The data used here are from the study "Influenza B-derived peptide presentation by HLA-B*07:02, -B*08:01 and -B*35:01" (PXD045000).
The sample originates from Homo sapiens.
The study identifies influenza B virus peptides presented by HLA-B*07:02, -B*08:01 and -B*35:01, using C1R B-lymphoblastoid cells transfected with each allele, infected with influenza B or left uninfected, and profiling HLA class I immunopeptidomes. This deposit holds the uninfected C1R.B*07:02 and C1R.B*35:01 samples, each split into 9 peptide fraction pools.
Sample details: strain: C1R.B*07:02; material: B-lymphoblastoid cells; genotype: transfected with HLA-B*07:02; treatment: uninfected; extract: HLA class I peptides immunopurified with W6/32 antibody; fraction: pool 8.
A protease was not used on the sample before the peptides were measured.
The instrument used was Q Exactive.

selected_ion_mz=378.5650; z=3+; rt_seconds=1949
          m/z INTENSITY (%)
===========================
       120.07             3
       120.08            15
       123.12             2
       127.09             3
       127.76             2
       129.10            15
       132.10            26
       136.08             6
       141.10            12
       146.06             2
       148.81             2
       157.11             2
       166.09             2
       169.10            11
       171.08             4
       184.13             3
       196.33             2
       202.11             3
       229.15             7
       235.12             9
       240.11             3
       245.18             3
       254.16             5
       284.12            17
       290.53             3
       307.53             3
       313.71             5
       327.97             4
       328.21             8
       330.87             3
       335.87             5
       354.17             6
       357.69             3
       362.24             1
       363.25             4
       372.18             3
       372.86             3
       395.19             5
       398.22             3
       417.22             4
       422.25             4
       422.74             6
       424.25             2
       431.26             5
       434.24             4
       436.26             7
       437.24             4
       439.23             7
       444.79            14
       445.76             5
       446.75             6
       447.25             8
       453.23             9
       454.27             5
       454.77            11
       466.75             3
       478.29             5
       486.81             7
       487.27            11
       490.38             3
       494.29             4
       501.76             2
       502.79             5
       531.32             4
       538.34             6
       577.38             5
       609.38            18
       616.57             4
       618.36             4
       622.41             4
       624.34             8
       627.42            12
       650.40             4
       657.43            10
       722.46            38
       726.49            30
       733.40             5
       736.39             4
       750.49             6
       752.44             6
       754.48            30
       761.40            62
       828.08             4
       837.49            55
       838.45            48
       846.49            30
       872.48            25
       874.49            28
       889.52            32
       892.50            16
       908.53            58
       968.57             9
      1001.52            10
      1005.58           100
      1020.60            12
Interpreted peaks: y1 +L at 132.10; y2 +L at 245.18; y4 +RH at 538.34; y5 +A at 609.38; y6 +L at 722.46; y7 +D at 837.49; y8 +A at 908.53; y8^2 at 454.77; y9 +P at 1005.58; y9^3 at 335.87; b7 at 752.44; y8-H2O^2 at 445.76; y9-H2O^2 at 494.29; b4-NH3 at 395.19; b8-NH3 at 872.48; int(PAD) at 284.12; int(PADLAR) at 624.34
Best candidate: KPADLARHLL - very high, 99%
PTMs: none
From protein: Rab3 GTPase-activating protein catalytic subunit (RAB3GAP1, Q15042)
Protein positions: 772-781
Organism: Homo sapiens
Order not fixed by the main ion series: none